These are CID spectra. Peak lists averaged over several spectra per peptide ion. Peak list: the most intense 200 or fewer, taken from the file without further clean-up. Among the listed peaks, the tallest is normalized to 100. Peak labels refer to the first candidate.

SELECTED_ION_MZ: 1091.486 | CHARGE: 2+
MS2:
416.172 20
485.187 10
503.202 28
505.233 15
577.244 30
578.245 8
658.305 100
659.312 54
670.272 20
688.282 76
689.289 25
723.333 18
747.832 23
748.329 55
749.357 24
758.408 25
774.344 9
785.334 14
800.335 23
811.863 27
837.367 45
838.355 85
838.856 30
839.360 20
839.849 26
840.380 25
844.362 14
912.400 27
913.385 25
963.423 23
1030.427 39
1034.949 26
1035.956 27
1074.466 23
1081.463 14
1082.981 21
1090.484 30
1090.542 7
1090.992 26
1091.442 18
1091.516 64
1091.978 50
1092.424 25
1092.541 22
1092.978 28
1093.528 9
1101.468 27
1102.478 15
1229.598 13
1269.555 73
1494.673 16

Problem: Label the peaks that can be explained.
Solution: 416.17 = b5, 485.19 = b6-H2O, 503.20 = b6, 658.31 = y7, 659.31 = y7+i, 670.27 = b8-H2O, 688.28 = b8, 689.29 = b8+i, 747.83 = y16(2+), 785.33 = b9, 811.86 = y17(2+), 840.38 = y18(2+), 844.36 = y9, 912.40 = y20(2+), 913.39 = b10, 1030.43 = y11, 1034.95 = y23(2+), 1081.46 = b12, 1101.47 = y12, 1102.48 = y12+i, 1269.56 = y14, 1494.67 = y16

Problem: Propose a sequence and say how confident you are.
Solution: [Acetyl]-ASGTGSGQPQPAAADADPGAGDNK [very strong]

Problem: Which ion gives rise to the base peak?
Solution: m/z 658.305: y7, the last 7 residues (PGAGDNK), charge 1+.